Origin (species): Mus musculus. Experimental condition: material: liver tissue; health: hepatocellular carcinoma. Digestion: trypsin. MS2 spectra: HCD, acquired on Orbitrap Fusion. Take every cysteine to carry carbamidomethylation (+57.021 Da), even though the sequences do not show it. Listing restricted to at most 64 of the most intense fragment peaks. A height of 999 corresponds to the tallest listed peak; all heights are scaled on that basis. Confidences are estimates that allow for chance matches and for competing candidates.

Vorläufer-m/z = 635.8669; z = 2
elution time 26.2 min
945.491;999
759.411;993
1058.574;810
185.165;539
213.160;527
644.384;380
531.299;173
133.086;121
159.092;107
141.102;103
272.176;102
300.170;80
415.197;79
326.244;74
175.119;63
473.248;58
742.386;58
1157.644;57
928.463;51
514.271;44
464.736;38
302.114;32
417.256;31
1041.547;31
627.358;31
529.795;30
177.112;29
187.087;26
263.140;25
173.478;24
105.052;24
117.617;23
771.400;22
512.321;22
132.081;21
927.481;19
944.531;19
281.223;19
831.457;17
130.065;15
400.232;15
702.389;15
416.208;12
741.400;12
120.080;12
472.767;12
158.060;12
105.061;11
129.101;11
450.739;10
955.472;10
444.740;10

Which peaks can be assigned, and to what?
175.119 (y1 +R); 417.256 (y2 +K[GG]); 531.299 (y3 +N); 644.384 (y4 +I); 759.411 (y5 +D); 945.491 (y6 +W); 473.248 (y6(2+)); 1058.574 (y7 +L); 529.795 (y7(2+)); 1157.644 (y8 +V); 213.160 (b2 +LV); 326.244 (b3 +L); 512.321 (b4 +W); 400.232 (y2-NH3); 514.271 (y3-NH3); 741.400 (y5-H2O); 742.386 (y5-NH3); 927.481 (y6-H2O); 928.463 (y6-NH3); 464.736 (y6-NH3(2+)); 1041.547 (y7-NH3); 185.165 (a2); 272.176 (internal-LW-CO); 300.170 (internal-LW); 302.114 (internal-WD); 415.197 (internal-LWD); 159.092 (imm W)

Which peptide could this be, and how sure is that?
LVLWDINK[GG]R
Match probability: 0.99

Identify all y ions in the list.
y1, y2, y3, y4, y5, y6, y7 and y8.